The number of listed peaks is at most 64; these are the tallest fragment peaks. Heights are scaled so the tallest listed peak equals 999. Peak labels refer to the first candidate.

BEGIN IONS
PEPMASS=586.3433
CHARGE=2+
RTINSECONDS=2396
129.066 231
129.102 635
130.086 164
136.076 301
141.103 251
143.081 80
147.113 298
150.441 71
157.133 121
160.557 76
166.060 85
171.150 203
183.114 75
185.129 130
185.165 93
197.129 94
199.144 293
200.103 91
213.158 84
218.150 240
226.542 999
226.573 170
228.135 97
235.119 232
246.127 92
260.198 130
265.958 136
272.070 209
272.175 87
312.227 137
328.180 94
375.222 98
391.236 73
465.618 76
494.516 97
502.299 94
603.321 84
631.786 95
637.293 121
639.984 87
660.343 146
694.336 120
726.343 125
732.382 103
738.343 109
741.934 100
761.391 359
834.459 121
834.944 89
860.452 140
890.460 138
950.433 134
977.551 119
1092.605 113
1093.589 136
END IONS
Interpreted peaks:
603.32 → y7
660.34 → y8 +G
761.39 → y9 +T
860.45 → y10 +V
199.14 → b2 +VV
312.23 → b3 +L
171.15 → a2
Hits:
- VVLVTGGGSGIGR - fairly high, 90%
Chemical formula: C50H90N16O16 | Theoretical neutral mass: 1170.6721 Da | Error: -0.0 ppm | Share of listed intensity explained: 15% | Bonds covered: 5 of 12 | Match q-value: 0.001 | Measured neutral mass: 1170.672 Da | Order not fixed by the main ion series: G7-R13

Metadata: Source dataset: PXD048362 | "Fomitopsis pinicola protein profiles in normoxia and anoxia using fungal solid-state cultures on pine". Sampled organism(s): Fomitopsis pinicola. Protein cleavage by trypsin. MS/MS acquired on Orbitrap Exploris 480.